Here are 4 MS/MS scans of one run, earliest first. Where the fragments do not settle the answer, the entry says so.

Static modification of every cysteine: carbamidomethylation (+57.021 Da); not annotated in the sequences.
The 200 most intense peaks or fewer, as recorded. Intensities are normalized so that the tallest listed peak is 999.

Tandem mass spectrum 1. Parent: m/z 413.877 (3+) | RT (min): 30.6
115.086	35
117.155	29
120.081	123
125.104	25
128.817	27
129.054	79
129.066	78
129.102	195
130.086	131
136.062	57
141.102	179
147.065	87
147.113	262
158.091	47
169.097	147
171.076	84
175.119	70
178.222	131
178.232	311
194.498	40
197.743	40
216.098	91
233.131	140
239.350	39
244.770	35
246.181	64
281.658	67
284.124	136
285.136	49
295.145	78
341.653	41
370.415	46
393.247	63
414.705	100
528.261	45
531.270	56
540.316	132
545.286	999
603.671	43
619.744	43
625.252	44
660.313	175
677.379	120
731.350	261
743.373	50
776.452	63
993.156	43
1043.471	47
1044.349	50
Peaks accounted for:
147.11: y1
129.10: y1-H2O
540.32: y4
130.09: y1-NH3
120.08: immonium F
677.38: y5
216.10: b2
246.18: y2
393.25: y3
776.45: y6
531.27: VHFF internal
341.65: b6-H2O++
Leading candidate: TNTM[Oxidation]VHFFVK - near certain, 99%
Cleavages seen: 7 of 9

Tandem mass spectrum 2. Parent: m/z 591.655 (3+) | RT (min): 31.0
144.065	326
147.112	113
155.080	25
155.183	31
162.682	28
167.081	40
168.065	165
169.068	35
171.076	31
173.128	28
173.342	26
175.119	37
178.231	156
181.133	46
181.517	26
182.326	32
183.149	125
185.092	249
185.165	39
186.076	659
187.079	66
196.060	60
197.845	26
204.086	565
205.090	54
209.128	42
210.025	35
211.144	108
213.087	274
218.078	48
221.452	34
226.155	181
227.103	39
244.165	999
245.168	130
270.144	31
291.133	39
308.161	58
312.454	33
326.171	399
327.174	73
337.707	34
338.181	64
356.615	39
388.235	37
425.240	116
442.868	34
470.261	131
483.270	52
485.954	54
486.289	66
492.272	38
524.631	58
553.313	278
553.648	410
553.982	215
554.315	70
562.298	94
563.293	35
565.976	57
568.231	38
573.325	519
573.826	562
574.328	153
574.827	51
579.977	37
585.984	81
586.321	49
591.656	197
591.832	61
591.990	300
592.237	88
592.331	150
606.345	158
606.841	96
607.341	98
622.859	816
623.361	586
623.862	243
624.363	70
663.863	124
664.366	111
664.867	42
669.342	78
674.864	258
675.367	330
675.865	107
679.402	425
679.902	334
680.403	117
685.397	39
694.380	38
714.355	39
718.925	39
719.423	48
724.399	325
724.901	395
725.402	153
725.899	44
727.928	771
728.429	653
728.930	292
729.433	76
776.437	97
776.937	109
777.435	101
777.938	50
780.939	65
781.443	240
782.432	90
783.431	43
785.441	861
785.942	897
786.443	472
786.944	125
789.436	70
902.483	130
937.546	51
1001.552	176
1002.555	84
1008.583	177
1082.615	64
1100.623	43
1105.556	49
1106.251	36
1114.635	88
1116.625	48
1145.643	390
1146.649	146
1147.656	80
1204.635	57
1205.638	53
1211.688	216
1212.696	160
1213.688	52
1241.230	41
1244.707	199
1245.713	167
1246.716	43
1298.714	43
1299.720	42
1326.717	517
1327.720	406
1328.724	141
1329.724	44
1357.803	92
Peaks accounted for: nothing assigned
Leading candidate: unknown

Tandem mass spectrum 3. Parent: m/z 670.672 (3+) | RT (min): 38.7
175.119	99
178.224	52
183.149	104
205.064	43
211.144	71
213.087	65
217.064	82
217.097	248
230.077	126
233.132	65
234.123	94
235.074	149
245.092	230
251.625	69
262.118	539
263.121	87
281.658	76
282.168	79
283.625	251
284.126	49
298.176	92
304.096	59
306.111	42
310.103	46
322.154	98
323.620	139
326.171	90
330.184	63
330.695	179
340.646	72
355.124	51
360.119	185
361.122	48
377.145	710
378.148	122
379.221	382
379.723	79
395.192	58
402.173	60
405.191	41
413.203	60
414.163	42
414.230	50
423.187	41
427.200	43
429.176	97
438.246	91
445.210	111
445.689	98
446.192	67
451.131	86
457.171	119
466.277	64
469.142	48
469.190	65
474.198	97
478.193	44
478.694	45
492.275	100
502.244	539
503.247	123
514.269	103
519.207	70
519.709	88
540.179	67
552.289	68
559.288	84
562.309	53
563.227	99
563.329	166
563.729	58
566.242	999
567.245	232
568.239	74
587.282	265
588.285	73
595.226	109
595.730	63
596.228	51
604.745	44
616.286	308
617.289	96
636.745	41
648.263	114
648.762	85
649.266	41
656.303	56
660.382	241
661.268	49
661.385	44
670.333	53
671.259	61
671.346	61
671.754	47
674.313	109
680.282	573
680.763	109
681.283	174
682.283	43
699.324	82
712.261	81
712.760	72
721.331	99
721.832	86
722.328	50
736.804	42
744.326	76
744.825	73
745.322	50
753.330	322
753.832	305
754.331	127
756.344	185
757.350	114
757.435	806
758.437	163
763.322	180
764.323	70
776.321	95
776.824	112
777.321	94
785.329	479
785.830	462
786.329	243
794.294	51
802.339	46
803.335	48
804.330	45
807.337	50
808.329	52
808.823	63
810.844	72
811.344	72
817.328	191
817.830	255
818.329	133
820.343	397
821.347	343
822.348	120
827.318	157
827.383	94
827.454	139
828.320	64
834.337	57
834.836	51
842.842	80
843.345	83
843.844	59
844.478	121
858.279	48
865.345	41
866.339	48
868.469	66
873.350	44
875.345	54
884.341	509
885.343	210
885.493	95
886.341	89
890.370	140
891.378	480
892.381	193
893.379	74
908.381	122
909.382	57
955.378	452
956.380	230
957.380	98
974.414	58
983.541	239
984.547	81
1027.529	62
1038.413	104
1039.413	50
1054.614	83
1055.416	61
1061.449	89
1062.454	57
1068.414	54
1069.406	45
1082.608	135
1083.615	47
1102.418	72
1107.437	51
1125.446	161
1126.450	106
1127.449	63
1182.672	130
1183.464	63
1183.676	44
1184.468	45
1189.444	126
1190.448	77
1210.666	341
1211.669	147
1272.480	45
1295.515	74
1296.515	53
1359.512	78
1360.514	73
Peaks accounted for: nothing assigned
Leading candidate: not identified

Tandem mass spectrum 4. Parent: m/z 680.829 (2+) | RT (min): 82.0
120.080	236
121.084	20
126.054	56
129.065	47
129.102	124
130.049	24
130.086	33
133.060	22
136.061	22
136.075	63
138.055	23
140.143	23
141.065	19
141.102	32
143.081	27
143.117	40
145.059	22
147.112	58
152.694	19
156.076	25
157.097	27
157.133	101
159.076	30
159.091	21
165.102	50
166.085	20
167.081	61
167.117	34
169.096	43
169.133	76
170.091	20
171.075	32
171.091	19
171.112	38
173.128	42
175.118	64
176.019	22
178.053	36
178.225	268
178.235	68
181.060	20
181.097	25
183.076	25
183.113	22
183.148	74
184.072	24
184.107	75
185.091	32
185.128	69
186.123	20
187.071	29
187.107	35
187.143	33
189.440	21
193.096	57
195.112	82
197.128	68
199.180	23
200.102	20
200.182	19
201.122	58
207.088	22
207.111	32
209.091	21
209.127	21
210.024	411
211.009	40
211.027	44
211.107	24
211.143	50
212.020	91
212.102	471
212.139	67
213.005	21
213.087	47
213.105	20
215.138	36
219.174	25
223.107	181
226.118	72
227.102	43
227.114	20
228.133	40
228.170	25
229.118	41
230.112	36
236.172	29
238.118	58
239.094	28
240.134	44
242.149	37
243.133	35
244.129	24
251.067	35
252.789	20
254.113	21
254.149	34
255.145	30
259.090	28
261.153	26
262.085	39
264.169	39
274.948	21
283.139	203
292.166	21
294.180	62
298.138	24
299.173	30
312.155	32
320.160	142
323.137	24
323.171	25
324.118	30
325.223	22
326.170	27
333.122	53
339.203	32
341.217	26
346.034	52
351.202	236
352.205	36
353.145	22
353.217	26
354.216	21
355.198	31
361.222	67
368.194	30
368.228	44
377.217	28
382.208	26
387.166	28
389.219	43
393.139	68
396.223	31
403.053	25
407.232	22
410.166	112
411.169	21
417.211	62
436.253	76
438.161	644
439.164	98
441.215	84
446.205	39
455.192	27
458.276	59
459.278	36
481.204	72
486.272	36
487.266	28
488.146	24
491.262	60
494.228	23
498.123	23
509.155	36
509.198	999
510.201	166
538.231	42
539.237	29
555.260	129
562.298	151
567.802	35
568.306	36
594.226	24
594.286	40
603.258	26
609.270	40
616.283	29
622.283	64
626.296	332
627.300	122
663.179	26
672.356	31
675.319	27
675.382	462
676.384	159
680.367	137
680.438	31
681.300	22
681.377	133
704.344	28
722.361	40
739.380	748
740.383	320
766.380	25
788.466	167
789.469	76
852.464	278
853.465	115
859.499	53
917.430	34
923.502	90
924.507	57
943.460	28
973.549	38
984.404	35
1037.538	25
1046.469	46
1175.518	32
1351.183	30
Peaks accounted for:
509.20: b5
739.38: y6
438.16: b4
675.38: y6-CH4SO
626.30: y5
740.38: y6 iso1
852.46: y7
120.08: immonium F
283.14: PNA internal
788.47: y7-CH4SO
510.20: b5 iso1
676.38: y6-CH4SO iso1
562.30: y5-CH4SO
555.26: y4
129.10: y1-H2O
627.30: y5 iso1
853.47: y7 iso1
410.17: a4
439.16: b4 iso1
923.50: y8
441.22: y3
789.47: y7-CH4SO iso1
481.20: a5
622.28: b6
294.18: y2
491.26: y4-CH4SO
147.11: y1
924.51: y8 iso1
333.12: ANM[Oxidation] internal
859.50: y8-CH4SO
538.23: y4-NH3
594.29: a6
609.27: y5-NH3
446.21: LANM[Oxidation] internal
973.55: y9-CH4SO
568.31: y10++ iso1
567.80: y10++
130.09: y1-NH3
396.22: PNAI internal
299.17: NAI internal
324.12: b3
539.24: y4-NH3 iso1
377.22: y3-CH4SO
1037.54: y9
411.17: a4 iso1
121.08: immonium F iso1
Leading candidate: [Gln->pyro-Glu]-QDPNAILANM[Oxidation]FK - near certain, 99%
Cleavages seen: 10 of 11

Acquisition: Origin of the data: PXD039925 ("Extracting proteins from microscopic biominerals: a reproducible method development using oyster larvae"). The specimen is from Magallana hongkongensis. Method development for extracting proteins from microscopic biominerals, using the larval shells of the Hong Kong oyster. Shell proteins were extracted and analysed by bottom-up proteomics to establish a reproducible workflow. The sample: material: larval shell; time: larva. Digested with trypsin. Acquired on Orbitrap Fusion Lumos with HCD.